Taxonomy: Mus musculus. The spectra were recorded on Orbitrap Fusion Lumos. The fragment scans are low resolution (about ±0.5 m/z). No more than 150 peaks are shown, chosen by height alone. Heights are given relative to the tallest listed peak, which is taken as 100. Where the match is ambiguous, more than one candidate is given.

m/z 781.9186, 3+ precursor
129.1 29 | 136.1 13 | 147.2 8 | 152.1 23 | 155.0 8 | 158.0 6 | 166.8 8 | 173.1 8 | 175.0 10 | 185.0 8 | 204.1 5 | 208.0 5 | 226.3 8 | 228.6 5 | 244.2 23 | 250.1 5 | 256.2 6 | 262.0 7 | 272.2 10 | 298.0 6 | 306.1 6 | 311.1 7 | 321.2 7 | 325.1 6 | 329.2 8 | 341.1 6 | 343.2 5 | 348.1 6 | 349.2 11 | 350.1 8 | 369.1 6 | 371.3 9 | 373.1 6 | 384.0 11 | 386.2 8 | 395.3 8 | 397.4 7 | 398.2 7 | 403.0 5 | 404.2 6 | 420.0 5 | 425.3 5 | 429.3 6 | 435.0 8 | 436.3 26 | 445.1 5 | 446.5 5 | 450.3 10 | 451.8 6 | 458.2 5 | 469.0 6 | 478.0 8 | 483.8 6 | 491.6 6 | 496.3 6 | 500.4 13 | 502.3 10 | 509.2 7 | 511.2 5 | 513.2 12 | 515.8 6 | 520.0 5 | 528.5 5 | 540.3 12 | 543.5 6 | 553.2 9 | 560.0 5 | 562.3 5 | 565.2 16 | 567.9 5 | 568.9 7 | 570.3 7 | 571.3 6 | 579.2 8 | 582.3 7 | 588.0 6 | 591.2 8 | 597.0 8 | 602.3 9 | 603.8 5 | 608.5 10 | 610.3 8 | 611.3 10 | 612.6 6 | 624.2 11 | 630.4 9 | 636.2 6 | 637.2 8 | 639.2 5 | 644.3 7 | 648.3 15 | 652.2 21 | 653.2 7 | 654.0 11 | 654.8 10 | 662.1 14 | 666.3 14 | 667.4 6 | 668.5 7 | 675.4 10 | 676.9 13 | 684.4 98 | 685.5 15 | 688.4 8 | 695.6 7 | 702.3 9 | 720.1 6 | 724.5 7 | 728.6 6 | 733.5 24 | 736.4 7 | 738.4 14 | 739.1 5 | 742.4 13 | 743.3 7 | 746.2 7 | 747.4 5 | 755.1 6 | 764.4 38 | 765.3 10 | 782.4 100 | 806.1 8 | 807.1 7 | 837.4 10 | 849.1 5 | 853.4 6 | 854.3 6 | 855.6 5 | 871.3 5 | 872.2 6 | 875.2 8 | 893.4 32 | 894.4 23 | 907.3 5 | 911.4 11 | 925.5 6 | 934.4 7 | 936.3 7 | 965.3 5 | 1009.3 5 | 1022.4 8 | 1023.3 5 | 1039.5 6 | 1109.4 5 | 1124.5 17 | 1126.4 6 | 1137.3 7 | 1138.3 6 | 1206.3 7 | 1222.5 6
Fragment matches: 349.2 = y3 +SSR, 436.3 = y4 +S, 565.2 = y5 +E, 652.2 = y6 +S, 911.4 = y9 +GSD, 806.1 = b7, 893.4 = y9-H2O, 579.2 = b6-H3PO4, 1206.3 = b11-H3PO4, 603.8 = b11-H3PO4 2+, 173.1 = a2, 175.0 = y1 or y3 2+, 653.2 = y6 isotope
Match: AEGHS[+79.9663]DEES[+79.9663]DSEGSDSESSSR
Confidence: 50%
Runners-up: AEGHS[+79.9663]DEESDS[+79.9663]EGSDSESSSR (confidence 35%); AEGHSDEES[+79.9663]DS[+79.9663]EGSDSESSSR (confidence 5%)
Protein: Serine/threonine-protein kinase 26 (Stk26, Q99JT2)
Precursor neutral mass: 2342.734 Da